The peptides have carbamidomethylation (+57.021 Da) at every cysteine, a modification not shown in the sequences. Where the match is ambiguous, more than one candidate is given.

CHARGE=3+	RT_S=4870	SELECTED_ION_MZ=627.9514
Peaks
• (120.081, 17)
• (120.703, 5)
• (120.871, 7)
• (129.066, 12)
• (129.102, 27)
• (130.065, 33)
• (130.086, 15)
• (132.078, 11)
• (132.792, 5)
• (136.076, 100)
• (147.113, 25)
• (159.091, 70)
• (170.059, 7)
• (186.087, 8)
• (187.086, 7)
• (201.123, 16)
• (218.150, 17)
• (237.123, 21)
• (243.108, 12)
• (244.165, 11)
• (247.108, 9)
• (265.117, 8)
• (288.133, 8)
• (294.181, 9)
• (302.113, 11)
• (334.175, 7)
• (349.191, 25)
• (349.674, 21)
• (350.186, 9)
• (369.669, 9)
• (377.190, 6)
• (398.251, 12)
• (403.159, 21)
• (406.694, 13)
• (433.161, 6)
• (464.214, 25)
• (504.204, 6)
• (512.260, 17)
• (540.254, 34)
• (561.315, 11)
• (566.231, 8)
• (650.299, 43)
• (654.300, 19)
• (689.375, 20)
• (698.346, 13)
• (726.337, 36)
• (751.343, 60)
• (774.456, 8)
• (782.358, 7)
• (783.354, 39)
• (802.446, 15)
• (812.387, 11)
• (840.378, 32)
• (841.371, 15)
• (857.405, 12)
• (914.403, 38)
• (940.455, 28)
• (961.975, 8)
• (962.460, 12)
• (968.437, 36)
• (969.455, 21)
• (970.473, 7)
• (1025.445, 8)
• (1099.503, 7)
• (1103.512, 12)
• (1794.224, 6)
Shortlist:
1) GRYYWGGQYTWDMAK [0.99]
Modifications: none
Elemental formula: C88H116N22O23S
Monoisotopic mass: 1880.8304 Da
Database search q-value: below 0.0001
Protein: Fibrinogen beta chain (FGB, P02675)
Protein's organism: Homo sapiens
Measured neutral mass: 1880.832 Da
Order not fixed by the main ion series: G1-Y3
Peak assignments: 136.076 [Y immonium], 159.091 [W immonium], 751.343 [y6], 650.299 [y5], 783.354 [b6], 914.403 [y7], 726.337 [b5], 968.437 [b8], 540.254 [b4], 840.378 [b7], 129.102 [y1-H2O], 464.214 [y4], 147.113 [y1], 349.191 [y3], 237.123 [int. YT-CO], 403.159 [int. TWD], 218.150 [y2], 512.260 [a4], 201.123 [y2-NH3], 130.086 [y1-NH3], 243.108 [int. GGQ], 302.113 [int. WD], 812.387 [a7], 247.108 [int. YT-H2O], 265.117 [int. YT], 186.087 [int. GQ], 1025.445 [y8-NH3], 288.133 [int. TW], 1099.503 [y9], 377.190 [b3]

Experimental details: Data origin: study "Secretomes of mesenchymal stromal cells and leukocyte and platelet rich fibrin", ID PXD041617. Species: Homo sapiens. Conditioned media (48 h supplement-free culture or L-PRF), 3 kDa ultrafiltration, BCA assay, 10 µg protein trypsin digested; 0.5 µg peptides on Ultimate 3000 nano-LC with Orbitrap Exploris 480, label-free quantitation. Proteolysis was carried out with trypsin. Peptide fragmentation: HCD.